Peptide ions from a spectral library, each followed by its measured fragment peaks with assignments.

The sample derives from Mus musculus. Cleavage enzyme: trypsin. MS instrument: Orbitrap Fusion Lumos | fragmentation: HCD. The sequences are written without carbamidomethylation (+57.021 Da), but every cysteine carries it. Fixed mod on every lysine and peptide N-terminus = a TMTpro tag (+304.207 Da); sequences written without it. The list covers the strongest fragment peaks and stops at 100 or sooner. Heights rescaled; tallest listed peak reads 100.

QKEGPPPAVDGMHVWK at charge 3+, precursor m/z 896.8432
103.196 4
103.940 4
110.071 9 immonium H
114.880 5
120.081 5
144.231 6
158.964 16
161.019 6
172.993 6
175.056 6
178.257 100
178.267 32
179.504 7
209.140 9
227.364 8
230.171 17
255.078 7
267.162 10
305.215 24 tag ion
323.225 45
334.472 8
341.863 8
373.316 8
374.562 7
385.308 8
388.287 12
410.203 14
410.735 8
447.258 12
451.320 33 y1+
526.324 19 b4++
574.850 13 b5++
592.206 8
637.400 60 y2+
685.912 9
688.396 8
699.090 9
707.422 12 b8++
736.467 22 y3+
784.834 17
785.333 24
785.835 27
842.981 21 b11++
873.525 18 y4+
894.500 9
908.500 11 b12++
977.023 19 b13++
1051.638 16 b4+
1118.622 21
Posterior probability: 99%

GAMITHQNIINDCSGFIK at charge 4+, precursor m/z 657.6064
110.071 6 immonium H
120.081 48 immonium F
145.061 2 int(SG)
177.102 4 int(GF-CO)
178.257 4
178.267 2
205.097 2 int(GF)
212.067 2
228.135 3 int(NI)
230.077 5 int(ND)
230.170 8
232.177 2
233.165 5
243.109 2 int(QN)
248.070 2 int(CS)
282.706 5 y2++
292.129 2 int(SGF)
299.099 2
305.091 2 int(CSG)
305.215 5 tag ion
323.225 2
343.161 3 int(IND)
356.193 2 int(QNI)
356.228 2
388.288 3
390.107 2 int(NDC)
414.902 2
433.274 3 b2+
449.251 2 b6-H2O++
450.318 7
451.320 100 y1+
458.256 4 b6++
466.770 6
508.287 3 y6++
513.823 6
521.784 2
522.286 22 b7++
538.286 3
549.360 6
556.796 2 y7-H2O++
563.357 5
563.403 4
564.316 7 b3+
564.405 59 y2+
565.310 8
570.300 2 b8-H2O++
570.795 2 b8-NH3++
578.806 5
579.307 76 b8++
591.869 4
600.873 7
612.848 2
613.339 5
614.396 2
621.350 2
621.852 26
626.844 2 b9-H2O++
627.339 3 b9-NH3++
635.350 6
635.849 82 b9++
648.904 3
677.398 9 b4+
683.878 3 b10-NH3++
691.891 2
692.391 36 b10++
711.474 10 y3+
740.900 2 b11-NH3++
749.413 14 b11++
768.495 11 y4+
778.446 11 b5+
782.486 2
798.414 4 b12-NH3++
806.427 2
806.927 25 b12++
841.440 4
855.526 5 y5+
872.943 4
875.948 2
884.952 2
886.941 3 b13++
887.429 3
913.456 2
915.505 7 b6+
921.451 2 b14-H2O++
930.460 2 b14++
936.457 2
941.452 2
944.972 2
949.963 8 b15-H2O++
958.968 12 b15++
1018.508 3
1043.565 4 b7+
1084.661 2
1153.691 7
1155.696 7
1156.701 8
1157.712 12
1158.710 14
1159.708 15
1270.688 2 b9+
Posterior probability: 99%

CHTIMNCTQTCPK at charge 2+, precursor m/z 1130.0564
104.077 6
106.342 5
106.599 5
107.772 6
108.782 6
112.292 6
115.135 5
116.729 7
159.075 8
173.896 8
178.258 70
178.268 12
180.496 9
202.778 8
208.159 9
216.098 9
232.177 11
244.344 9
263.915 9
269.877 11
377.072 10
451.321 11 y1+
465.247 28 b1+
548.374 100 y2+
553.226 11
564.783 11
574.307 20 a2+
602.303 26 b2+
655.447 11
659.325 18
675.358 12 a3+
703.351 34 b3+
708.402 14 y3+
798.430 13 b4-H2O+
809.451 16 y4+
816.436 33 b4+
839.370 14
940.248 10
947.473 20 b5+
1061.521 14 b6+
1098.600 11
1168.488 14
1258.500 11
1420.539 20
Posterior probability: 99%

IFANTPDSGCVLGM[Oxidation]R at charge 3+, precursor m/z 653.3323
110.071 4
120.081 14 immonium F
159.092 4
170.092 6
171.077 6
175.119 18 y1+
178.263 7
185.092 11 int(PD-CO)
186.087 6 int(AN)
188.103 4 int(NT-CO)
198.087 3 int(NT-H2O)
199.181 5
213.087 24 int(PD)
216.098 9 int(NT)
230.171 8
271.093 6
288.178 4
296.123 4
300.119 12 int(PDS)
302.175 5
305.091 3 int(SGC)
305.215 15 tag ion
315.178 18 y3-CH4SO+
323.225 19
333.156 5 int(FAN)
339.130 4
379.176 23 y3+
390.303 21 a1+
403.248 8
406.262 5
417.245 3
417.292 4
418.299 83 b1+
419.258 4
426.161 3
426.251 8
428.262 24 y4-CH4SO+
451.320 7
451.774 6
452.267 4
492.260 26 y4+
513.245 3
517.174 4 int(PDSGC)
520.306 13
522.251 14 y10-CH4SO++
527.330 19 y5-CH4SO+
537.372 6 a2+
545.245 7 y10-H2O++
548.334 4
554.250 20 y10++
564.364 5
565.367 88 b2+
577.324 4
591.330 13 y5+
593.359 7
595.312 3
603.343 12
608.409 8 a3+
616.241 4 int(PDSGCV)
621.353 48
625.845 5
635.406 6
636.404 89 b3+
663.362 8
687.362 16 y6-CH4SO+
706.444 4
718.384 9
722.453 13 a4+
734.439 28
744.383 32 y7-CH4SO+
746.364 7
747.367 8
749.445 5
750.448 98 b4+
751.360 8 y6+
775.898 10
790.479 7
807.495 6
808.382 18 y7+
823.500 11 a5+
825.434 10
831.415 62 y8-CH4SO+
833.486 9 b5-H2O+
847.522 13
851.495 33 b5+
881.976 7
882.477 9
895.413 28 y8+
928.430 5
938.517 4
946.442 45 y9-CH4SO+
956.429 5
992.430 3 y9-H2O+
1010.439 25 y9+
1020.425 3
1025.483 7
1043.495 100 y10-CH4SO+
1107.493 38 y10+
1113.546 3
1150.672 4
Posterior probability: 99%

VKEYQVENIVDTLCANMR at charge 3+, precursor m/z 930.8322
103.447 7
158.092 7 y1-NH3+
175.119 56 y1+
178.255 6
178.265 13
200.140 7
211.145 7
230.170 40
232.177 14
305.214 35 tag ion
306.160 6 y2+
324.228 6
346.119 7 int(CAN)
376.288 13 a1+
388.288 6
390.304 18
403.176 10 y3-NH3+
404.283 35 b1+
418.299 32
420.203 7 y3+
433.150 6
450.177 6
469.320 6
483.317 24 b3++
486.789 6
491.241 13 y4+
519.347 8
549.244 8
550.852 13
564.849 27 b4++
573.364 8
614.881 24
628.879 79 b5++
634.374 31
651.270 22 y5+
662.331 8
664.415 13
678.411 33 b6++
728.938 6
729.438 6
742.934 44 b7++
762.433 28
764.358 14 y6+
785.957 7
791.446 7 b8-NH3++
799.956 71 b8++
821.375 6
842.496 8
848.523 7
856.499 18 b9++
856.999 22 b9++ 13C
865.403 100 y7+
875.517 34
922.026 8
925.162 6 precursor-NH3+++
925.490 17 precursor-NH3+++ 13C
963.540 7 b11++
964.048 11 b11++ 13C
965.630 7 b3+
973.574 5
980.431 54 y8+
985.550 30
986.554 41
1079.497 64 y9+
1086.660 9
1096.614 6
1097.615 8
1098.629 9
1099.634 18
1102.629 8
1192.581 17 y10+
1194.606 13
1199.739 8
1210.666 8
1226.693 19
1227.695 50
1281.669 6
1306.624 27 y11+
1307.639 31
1308.168 8
1309.679 7
1315.680 7
1316.177 30
1325.720 7
1342.727 11
1435.666 22 y12+
1436.672 25 y12+ 13C
1439.772 6
1442.764 8
1443.772 37
1534.738 10 y13+
1535.738 16 y13+ 13C
1556.860 7
1631.898 11
1685.916 6
1686.923 14
1700.925 28
1703.938 67
1732.937 7
1826.869 10
Posterior probability: 99%

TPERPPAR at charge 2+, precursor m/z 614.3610
102.894 2
110.071 2
119.667 2
153.488 3
175.119 19 y1+
178.262 45
209.127 3
209.325 3
221.084 4
230.171 4
239.095 6
240.364 4
241.091 5
284.161 7
284.349 3
285.010 5
287.008 6
288.007 3
299.062 5
301.060 9
305.214 5 tag ion
323.226 11
355.069 5
356.070 7
357.067 21
359.066 22
362.235 3
366.179 4
380.229 6
394.732 5 b4++
406.262 22 b1+
419.034 4
440.262 20 y4+
467.450 3
500.789 4
536.310 100
584.345 19
584.836 4
592.347 16
593.348 20
596.362 18 y5+
596.841 4
605.354 9 precursor-H2O++
605.848 70 precursor-NH3++
632.356 12 b3+
633.830 4
666.358 5
707.135 4
771.351 4
786.846 4
788.463 7 b4+
805.431 6 y7-NH3+
822.457 11 y7+
911.481 9
915.490 6
916.497 12
917.496 16
948.613 4
1010.542 4
1013.561 5
1025.609 6 a7+
1026.553 4
1050.547 8
1052.560 7
1053.589 10 b7+
1054.562 5
1055.568 7
1056.570 9
1067.578 12
1069.592 10
1071.597 13
1073.593 16
1169.781 4
1188.752 4
Posterior probability: 85%